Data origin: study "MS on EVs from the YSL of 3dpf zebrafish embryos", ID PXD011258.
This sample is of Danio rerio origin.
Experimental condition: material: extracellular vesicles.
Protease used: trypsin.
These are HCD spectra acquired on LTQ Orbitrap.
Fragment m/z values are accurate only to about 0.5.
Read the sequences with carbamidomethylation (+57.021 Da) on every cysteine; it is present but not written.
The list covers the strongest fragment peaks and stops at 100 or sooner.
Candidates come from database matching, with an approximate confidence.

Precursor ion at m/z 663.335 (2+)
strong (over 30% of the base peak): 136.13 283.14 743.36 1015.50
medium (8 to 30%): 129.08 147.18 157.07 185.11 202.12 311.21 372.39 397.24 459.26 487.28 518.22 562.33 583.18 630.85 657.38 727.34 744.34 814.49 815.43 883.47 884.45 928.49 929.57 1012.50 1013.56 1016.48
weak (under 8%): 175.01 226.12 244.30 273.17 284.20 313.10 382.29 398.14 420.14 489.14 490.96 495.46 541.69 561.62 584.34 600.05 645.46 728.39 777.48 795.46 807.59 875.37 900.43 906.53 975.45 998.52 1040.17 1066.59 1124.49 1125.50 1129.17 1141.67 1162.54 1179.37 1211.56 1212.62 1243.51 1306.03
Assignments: [(175.01, "y1 +R"), (518.22, "y4 +PVF"), (743.36, "y6 +PQ"), (372.39, "y6++"), (814.49, "y7 +A"), (928.49, "y8 +N"), (1015.50, "y9 +S"), (1162.54, "y10 +F"), (311.21, "b2 +YF"), (398.14, "b3 +S"), (583.18, "b5 +NA"), (157.07, "y1-H2O"), (998.52, "y9-NH3"), (283.14, "a2"), (744.34, "y6 isotope"), (815.43, "y7 isotope"), (929.57, "y8 isotope"), (1016.48, "y9 isotope")]
Sequences that fit: {"YFSNAPQPVFR": "secure, 99%"}
Modified residues: none | Molecular formula: C63H88N16O16 | Monoisotopic mass: 1324.6564 Da | Explained intensity: 55% | Cleavages seen: 7 of 10 | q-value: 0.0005 | Order not fixed by the main ion series: P6-Q7, P8-F10